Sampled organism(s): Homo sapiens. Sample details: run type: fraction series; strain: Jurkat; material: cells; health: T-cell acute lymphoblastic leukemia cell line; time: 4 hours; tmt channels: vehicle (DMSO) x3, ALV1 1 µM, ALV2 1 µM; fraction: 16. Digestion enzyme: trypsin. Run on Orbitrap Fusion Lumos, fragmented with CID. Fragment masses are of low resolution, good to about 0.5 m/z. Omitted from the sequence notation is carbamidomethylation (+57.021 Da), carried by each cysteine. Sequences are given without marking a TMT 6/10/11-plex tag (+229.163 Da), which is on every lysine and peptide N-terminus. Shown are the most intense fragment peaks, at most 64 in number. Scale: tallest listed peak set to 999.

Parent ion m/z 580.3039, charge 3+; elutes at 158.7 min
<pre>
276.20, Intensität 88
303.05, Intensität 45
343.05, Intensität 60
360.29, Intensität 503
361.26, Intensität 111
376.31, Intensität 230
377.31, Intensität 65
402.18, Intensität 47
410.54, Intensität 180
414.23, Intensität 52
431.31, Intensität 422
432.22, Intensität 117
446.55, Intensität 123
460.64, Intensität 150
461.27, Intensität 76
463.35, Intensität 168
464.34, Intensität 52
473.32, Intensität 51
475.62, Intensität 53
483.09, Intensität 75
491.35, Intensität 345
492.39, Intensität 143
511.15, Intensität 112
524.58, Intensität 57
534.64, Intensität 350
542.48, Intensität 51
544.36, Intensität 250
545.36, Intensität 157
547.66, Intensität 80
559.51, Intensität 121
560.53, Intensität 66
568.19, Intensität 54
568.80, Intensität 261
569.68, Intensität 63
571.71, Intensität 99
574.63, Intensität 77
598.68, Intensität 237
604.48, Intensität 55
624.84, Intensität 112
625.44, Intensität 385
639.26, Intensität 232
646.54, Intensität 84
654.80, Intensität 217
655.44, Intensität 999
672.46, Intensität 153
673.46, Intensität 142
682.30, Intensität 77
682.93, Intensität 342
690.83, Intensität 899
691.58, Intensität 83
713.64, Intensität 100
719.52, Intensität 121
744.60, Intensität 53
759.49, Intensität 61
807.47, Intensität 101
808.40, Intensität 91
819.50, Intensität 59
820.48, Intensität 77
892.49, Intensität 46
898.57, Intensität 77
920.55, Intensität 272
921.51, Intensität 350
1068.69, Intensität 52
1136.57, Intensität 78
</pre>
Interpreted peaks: 360.29 is y3; 431.31 is y4; 544.36 is y5; 672.46 is y6; 819.50 is y7; 410.54 is y7^2; 1136.57 is y10; 568.80 is y10^2; 807.47 is b5; 920.55 is b6; 534.64 is b7^2; 598.68 is b8^2; 654.80 is b9^2; 414.23 is y4-NH3; 690.83 is y12^2 or b10^2; 361.26 is y3 iso1; 432.22 is y4 iso1
Interpretation: EEDFGLFQLAGQR
Match confidence: almost certain, 99%
Formula: C75[13C]4H120N19[15N]O24 | Matched intensity: 41% | Bond coverage: 7 of 12 | Source protein: Glomulin (GLMN, Q92990) | Residues: 23-35 | Residues whose order the peaks leave open: E1-D3, F4-G5, G11-R13